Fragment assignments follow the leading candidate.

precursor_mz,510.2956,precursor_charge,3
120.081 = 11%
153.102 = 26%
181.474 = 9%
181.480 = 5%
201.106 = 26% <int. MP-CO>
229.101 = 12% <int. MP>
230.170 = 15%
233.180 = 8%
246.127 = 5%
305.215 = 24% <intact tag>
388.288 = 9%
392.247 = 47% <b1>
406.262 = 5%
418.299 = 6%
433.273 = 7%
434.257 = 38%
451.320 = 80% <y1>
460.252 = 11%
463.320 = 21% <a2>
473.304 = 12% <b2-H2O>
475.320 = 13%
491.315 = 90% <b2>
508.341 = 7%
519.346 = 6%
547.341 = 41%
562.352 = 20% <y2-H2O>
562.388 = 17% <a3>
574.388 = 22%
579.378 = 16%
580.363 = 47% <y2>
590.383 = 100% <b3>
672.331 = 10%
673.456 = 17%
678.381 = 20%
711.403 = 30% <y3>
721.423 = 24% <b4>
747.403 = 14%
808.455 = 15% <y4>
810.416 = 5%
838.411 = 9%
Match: [TMTpro]-SVVMPMEK[TMTpro]
Probability: 99%
Also possible: none found
Molecular formula: C55[13C]14H119N11[15N]4O18S2 | Matched intensity: 63% | Bond coverage: 7 of 7

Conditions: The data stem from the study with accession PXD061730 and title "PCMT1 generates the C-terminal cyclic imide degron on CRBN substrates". The study covers Homo sapiens and Mus musculus. The sample: run type: fraction series; material: hippocampus; tmt channels: wild type and Crbn knockout mice (4 each); fraction: 14. The enzyme used for digestion was trypsin. Instrument used: Orbitrap Eclipse. Fragmentation used: HCD.